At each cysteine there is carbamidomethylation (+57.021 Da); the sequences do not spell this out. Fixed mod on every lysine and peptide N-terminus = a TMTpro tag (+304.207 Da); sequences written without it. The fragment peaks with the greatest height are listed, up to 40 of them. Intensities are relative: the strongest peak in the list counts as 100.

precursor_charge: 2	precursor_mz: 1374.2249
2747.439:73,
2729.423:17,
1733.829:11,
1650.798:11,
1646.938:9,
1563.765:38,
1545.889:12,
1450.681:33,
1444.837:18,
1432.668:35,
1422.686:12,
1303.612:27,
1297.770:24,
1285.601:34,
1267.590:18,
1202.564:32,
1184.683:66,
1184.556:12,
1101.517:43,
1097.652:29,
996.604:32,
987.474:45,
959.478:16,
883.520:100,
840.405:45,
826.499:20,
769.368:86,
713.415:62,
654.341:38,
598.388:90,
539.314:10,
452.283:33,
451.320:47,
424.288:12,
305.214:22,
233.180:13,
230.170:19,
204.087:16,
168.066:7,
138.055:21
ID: FSDDAFNTTFISTIGIDFK - 0.99
Monoisotopic mass: 2746.4351 Da; Error: +0.1 ppm; Explained intensity: 91%; Taxon: Rattus norvegicus; Measured neutral mass: 2746.435 Da; Residues whose order the peaks leave open: none
Peak labels:
305.214,intact tag
424.288,a1
451.320,y1
452.283,b1
539.314,b2
598.388,y2
654.341,b3
713.415,y3
769.368,b4
826.499,y4
840.405,b5
883.520,y5
959.478,a6
987.474,b6
996.604,y6
1097.652,y7
1101.517,b7
1184.556,b8-H2O
1184.683,y8
1202.564,b8
1285.601,b9-H2O
1297.770,y9
1303.612,b9
1422.686,a10
1432.668,b10-H2O
1444.837,y10
1450.681,b10
1545.889,y11
1563.765,b11
1646.938,y12
1650.798,b12
1733.829,b13-H2O
2747.439,p

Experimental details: The sample derives from Rattus norvegicus. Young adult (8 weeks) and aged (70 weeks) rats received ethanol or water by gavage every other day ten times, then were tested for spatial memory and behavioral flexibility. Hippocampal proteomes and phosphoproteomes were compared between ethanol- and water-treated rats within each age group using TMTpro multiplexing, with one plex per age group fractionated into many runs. Sample conditions: material: hippocampus; time: aged (70 weeks old at start); tmt mix: ethanol gavage and water gavage rats; fraction: 10. The peptides come from proteins digested with trypsin. The instrument used was Q Exactive HF.